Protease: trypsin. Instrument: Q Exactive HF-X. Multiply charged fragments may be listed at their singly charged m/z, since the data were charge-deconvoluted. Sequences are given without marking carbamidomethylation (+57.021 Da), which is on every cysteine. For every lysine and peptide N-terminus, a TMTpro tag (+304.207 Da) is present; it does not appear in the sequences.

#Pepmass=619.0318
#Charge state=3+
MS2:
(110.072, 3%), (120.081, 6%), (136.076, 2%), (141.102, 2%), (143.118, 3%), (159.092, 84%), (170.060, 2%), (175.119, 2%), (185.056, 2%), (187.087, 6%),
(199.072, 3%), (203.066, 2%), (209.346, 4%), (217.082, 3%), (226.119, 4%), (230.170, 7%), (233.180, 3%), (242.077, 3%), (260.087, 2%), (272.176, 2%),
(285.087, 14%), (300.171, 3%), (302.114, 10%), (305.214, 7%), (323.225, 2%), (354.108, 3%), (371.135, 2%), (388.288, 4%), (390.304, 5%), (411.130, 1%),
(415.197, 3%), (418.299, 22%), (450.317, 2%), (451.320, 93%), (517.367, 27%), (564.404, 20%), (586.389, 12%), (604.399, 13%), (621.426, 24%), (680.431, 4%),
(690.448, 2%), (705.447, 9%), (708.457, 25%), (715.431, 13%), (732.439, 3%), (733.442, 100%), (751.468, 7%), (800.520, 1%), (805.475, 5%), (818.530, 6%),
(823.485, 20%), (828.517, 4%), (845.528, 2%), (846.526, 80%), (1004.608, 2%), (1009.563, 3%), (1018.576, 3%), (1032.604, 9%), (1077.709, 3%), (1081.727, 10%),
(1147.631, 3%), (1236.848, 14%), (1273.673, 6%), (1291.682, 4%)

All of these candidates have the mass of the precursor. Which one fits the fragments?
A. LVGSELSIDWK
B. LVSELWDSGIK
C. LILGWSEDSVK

B

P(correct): 99%
Identified fragments: 733.442 -> b4, 451.320 -> y1, 159.092 -> imm W, 846.526 -> b5, 517.367 -> b2, 708.457 -> y4, 621.426 -> y3, 418.299 -> b1, 823.485 -> y5, 564.404 -> y2, 715.431 -> b4-H2O, 604.399 -> b3, 586.389 -> b3-H2O, 302.114 -> internal WD, 1032.604 -> b6, 705.447 -> a4, 305.214 -> intact tag, 818.530 -> a5, 1273.673 -> b9-H2O, 805.475 -> y5-H2O, 390.304 -> a1, 828.517 -> b5-H2O, 1291.682 -> b9, 415.197 -> internal LWD, 1147.631 -> b7, 242.077 -> internal DSG-H2O, 300.171 -> internal LW, 199.072 -> internal SE-H2O, 1009.563 -> y6, 217.082 -> internal SE, 185.056 -> internal DS-H2O, 260.087 -> internal DSG, 272.176 -> internal LW-CO, 1004.608 -> a6, 690.448 -> y4-H2O, 203.066 -> internal DS